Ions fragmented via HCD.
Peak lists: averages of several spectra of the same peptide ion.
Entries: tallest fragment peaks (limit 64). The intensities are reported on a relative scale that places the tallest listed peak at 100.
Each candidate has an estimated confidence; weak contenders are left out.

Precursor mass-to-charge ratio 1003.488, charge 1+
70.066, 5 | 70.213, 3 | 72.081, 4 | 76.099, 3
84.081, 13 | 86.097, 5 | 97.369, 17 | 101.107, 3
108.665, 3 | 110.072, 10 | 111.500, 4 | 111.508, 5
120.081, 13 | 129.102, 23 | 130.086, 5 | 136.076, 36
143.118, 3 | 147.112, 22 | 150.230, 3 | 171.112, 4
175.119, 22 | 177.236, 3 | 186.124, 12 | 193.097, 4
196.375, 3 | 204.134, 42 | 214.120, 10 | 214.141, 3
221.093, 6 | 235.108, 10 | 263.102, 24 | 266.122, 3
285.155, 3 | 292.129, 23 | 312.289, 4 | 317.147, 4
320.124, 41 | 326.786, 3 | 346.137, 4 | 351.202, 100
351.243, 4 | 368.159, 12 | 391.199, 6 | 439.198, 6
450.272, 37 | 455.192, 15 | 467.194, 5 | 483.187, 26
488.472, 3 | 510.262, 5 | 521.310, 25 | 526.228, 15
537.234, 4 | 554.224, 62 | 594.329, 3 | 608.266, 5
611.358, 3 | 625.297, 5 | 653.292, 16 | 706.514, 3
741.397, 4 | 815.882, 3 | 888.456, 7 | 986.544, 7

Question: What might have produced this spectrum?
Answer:
1. DFGYAVFGK: 99%

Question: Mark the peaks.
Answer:
| m/z | ion |
|---|---|
| 72.081 | imm. V |
| 84.081 | imm. K-17 |
| 101.107 | imm. K |
| 120.081 | imm. F |
| 129.102 | y1-18 |
| 136.076 | imm. Y |
| 143.118 | AV-28 internal |
| 147.112 | y1 |
| 171.112 | AV internal |
| 186.124 | y2-18 |
| 193.097 | GY-28 internal |
| 204.134 | y2 |
| 221.093 | GY internal |
| 235.108 | a2 |
| 263.102 | b2 |
| 292.129 | a3 |
| 320.124 | b3 |
| 351.202 | y3 |
| 368.159 | FGY internal |
| 391.199 | GYAV internal |
| 439.198 | FGYA internal |
| 450.272 | y4 |
| 455.192 | a4 |
| 483.187 | b4 |
| 521.310 | y5 |
| 526.228 | a5 |
| 554.224 | b5 |
| 625.297 | a6 |
| 653.292 | b6 |
| 741.397 | y7 |
| 888.456 | y8 |

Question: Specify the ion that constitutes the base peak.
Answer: The ion observed at m/z 351.202 is y3. It represents the last 3 residues (FGK), charge 1+.

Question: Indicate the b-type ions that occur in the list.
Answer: b2, b3, b4, b5 and b6.

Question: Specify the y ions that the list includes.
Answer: y1, y2, y3, y4, y5, y7 and y8.